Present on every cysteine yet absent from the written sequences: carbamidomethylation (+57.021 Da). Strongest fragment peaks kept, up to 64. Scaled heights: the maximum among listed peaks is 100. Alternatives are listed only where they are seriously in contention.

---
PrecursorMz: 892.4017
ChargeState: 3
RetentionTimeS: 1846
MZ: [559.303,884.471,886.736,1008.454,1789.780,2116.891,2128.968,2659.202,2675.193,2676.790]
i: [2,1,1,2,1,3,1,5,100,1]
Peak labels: 559.303 (y5); 884.471 (y8); 1008.454 (y19²⁺); 2128.968 (y20); 2116.891 (b20); 886.736 (precursor-NH3³⁺); 2675.193 (precursor)
Rank 1: TDTTQLNIPAGENQSPAPIDPSIDK plus an iron(III) ion in place of three protons (+52.911 Da), site not determined, probability 40%
Observed mass: 2674.183 Da

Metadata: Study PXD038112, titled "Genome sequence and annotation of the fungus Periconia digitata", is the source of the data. Species sampled: Periconia digitata. Recorded for this sample: strain: Y3 (CNCM I-4278); material: mycelium. Peptides were produced with trypsin as the protease. Instrument | timsTOF Pro.